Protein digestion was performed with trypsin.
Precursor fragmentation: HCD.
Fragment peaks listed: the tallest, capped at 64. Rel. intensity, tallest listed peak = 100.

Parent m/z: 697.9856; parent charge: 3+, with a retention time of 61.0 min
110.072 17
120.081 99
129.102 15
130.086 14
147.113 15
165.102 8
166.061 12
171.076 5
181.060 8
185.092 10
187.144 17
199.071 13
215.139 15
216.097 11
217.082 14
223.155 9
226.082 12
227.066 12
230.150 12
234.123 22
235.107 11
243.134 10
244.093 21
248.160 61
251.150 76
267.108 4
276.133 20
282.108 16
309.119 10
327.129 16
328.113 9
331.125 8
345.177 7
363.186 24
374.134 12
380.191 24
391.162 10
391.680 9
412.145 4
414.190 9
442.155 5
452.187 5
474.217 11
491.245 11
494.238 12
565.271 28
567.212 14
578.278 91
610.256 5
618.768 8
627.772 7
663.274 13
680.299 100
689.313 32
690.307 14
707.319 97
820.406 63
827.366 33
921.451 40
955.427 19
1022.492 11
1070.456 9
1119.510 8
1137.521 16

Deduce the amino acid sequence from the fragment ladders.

The precursor's neutral mass is 2090.935 Da, given m/z 697.9856 and charge 3+.

Reading the y ions from the C-terminus, with water plus a proton (19.018) as the start:
y1 147.113: +128.095 = K
y2 248.160: +101.047 = T
y3 363.186: +115.026 = D
y4 491.245: +128.059 = Q
y5 578.278: +87.033 = S
y6 707.319: +129.041 = E
y7 820.406: +113.087 = L/I
y8 921.451: +101.045 = T
y9 1022.492: +101.041 = T
y10 1137.521: +115.029 = D
Last y ion to whole peptide (MH+): 954.42 = residues left unassigned

Here is the b series, read from the N-terminus and starting from a proton (1.007):
b2 251.150: +250.143 = a gap that could be H + L/I
b3 380.191: +129.041 = E
b4 494.238: +114.047 = N
b5 565.271: +71.033 = A
b6 680.299: +115.028 = D
b7 827.366: +147.067 = F
b8 955.427: +128.061 = Q
b9 1070.456: +115.029 = D

These steps get as far as [gap 250.143]ENADFQDTTLESQDTK, leaving the gaps open. Each L may be isoleucine.

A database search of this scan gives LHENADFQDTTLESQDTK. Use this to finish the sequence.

- LH: calculated 250.143, observed 250.143
Whole peptide: calculated 2090.939 Da, measured 2090.935.

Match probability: 99%
Annotation: 110.072 is immonium H; 120.081 is immonium F; 129.102 is y1-18; 130.086 is y1-17; 147.113 is y1; 187.144 is TL-28 internal; 199.071 is DT-18 internal; 215.139 is TL internal; 216.097 is SQ internal; 217.082 is DT internal; 223.155 is a2; 226.082 is EN-18 internal; 230.150 is y2-18; 243.134 is LE internal; 244.093 is EN internal; 248.160 is y2; 251.150 is b2; 267.108 is HE internal; 276.133 is FQ internal; 331.125 is SQD internal; 345.177 is y3-18; 363.186 is y3; 380.191 is b3; 391.162 is DFQ internal; 414.190 is b7(2+); 452.187 is HENA internal; 474.217 is y4-17; 491.245 is y4; 494.238 is b4; 565.271 is b5; 578.278 is y5; 627.772 is b11-18(2+); 663.274 is b6-17; 680.299 is b6; 689.313 is y6-18; 707.319 is y6; 820.406 is y7; 827.366 is b7; 921.451 is y8; 955.427 is b8; 1022.492 is y9; 1070.456 is b9; 1119.510 is y10-18; 1137.521 is y10